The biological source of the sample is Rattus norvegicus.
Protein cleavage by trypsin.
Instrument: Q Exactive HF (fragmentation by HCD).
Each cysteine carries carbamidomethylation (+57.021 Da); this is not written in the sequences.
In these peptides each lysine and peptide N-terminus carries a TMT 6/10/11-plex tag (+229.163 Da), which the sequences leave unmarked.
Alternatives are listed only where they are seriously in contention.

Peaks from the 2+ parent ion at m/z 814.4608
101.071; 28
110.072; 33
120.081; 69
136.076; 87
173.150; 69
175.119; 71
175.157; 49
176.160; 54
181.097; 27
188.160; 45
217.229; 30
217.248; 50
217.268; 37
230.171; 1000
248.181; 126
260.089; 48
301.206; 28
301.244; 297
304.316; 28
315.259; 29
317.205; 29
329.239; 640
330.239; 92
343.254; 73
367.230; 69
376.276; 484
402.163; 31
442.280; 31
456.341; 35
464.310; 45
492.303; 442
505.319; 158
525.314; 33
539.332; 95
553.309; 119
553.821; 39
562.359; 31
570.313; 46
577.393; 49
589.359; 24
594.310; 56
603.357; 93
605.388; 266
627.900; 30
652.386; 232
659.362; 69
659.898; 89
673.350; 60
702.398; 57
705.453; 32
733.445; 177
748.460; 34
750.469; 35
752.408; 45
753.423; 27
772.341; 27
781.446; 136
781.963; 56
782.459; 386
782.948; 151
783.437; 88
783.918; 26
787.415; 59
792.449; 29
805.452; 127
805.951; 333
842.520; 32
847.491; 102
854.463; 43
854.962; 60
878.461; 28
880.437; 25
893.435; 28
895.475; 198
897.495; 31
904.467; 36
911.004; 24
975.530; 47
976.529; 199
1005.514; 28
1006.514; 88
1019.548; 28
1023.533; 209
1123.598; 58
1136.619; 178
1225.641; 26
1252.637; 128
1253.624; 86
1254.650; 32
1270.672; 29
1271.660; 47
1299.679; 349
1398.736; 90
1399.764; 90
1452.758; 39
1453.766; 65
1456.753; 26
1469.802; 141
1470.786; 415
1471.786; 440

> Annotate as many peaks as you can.
376.276: y1 | 505.319: y2 | 652.386: y3 | 895.475: y5 | 1023.533: y6 | 1136.619: y7 | 1299.679: y8 | 329.239: b1 | 492.303: b2 | 605.388: b3 | 733.445: b4 | 847.491: b5 | 976.529: b6 | 1123.598: b7 | 1252.637: b8 | 1005.514: y6-18 | 1006.514: y6-17 | 301.244: a1 | 464.310: a2 | 577.393: a3 | 705.453: a4 | 805.452: prec-18^2 | 805.951: prec-17^2 | 101.071: imm Q | 120.081: imm F | 136.076: imm Y | 230.171: tag ion

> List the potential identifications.
VYLQNEFEK 99%

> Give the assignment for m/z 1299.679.
The annotation at m/z 1299.679 is y8, which stands for the last 8 residues (YLQNEFEK), charge 1+.

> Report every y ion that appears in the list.
y1, y2, y3, y5, y6, y7 and y8.